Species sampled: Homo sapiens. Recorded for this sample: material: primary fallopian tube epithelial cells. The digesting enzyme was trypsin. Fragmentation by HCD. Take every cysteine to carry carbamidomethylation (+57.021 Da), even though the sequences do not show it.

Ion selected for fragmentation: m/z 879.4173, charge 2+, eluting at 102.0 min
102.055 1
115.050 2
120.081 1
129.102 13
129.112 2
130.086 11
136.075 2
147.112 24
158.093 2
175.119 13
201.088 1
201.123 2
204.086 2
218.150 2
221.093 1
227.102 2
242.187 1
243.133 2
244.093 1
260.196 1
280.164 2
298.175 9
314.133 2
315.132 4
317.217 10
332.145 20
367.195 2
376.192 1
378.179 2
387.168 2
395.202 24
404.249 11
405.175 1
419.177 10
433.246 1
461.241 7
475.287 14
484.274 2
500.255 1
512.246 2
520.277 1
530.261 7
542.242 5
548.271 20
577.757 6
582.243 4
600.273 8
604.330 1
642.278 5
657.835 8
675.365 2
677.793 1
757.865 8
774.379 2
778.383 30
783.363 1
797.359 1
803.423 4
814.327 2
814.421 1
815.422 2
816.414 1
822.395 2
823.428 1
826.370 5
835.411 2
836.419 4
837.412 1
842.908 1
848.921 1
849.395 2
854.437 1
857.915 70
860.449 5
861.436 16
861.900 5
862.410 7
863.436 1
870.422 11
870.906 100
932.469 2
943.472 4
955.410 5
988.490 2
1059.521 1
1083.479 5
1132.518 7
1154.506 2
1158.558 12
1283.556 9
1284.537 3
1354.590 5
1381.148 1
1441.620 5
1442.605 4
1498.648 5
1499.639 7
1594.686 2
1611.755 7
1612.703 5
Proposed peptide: [Carbamyl]-AEAERPEEQAEASGLK
ID confidence: very strong, 99%
Alternatives: none close
Mods: carbamylation on the N-terminus | Molecular formula: C71H116N22O30 | Calculated mass: 1756.8228 Da | Mass error: -1.5 ppm | Protein's organism: Homo sapiens | Neutral mass: 1756.820 Da | Order taken from the database: P6-E7
What each peak is:
* 102.055 = imm E
* 115.050 = b1
* 129.102 = y1-H2O
* 129.112 = imm R
* 130.086 = y1-NH3
* 147.112 = y1
* 201.088 = int(EA)
* 227.102 = int(PE)
* 242.187 = y2-H2O
* 244.093 = b2
* 260.196 = y2
* 315.132 = b3
* 317.217 = y3
* 404.249 = y4
* 475.287 = y5
* 512.246 = int(ERPE)
* 542.242 = b9^2
* 577.757 = b10^2
* 600.273 = b5
* 604.330 = y6
* 642.278 = b11^2
* 657.835 = y12^2
* 675.365 = y7
* 677.793 = b12^2
* 757.865 = y14^2
* 797.359 = b15-H2O^2
* 803.423 = y8
* 822.395 = y15^2
* 826.370 = b7
* 870.422 = precursor-H2O^2
* 870.906 = precursor-NH3^2
* 932.469 = y9
* 955.410 = b8
* 1083.479 = b9
* 1154.506 = b10
* 1158.558 = y11
* 1283.556 = b11
* 1354.590 = b12
* 1441.620 = b13
* 1498.648 = b14
* 1499.639 = b14 M+1
* 1594.686 = b15-NH3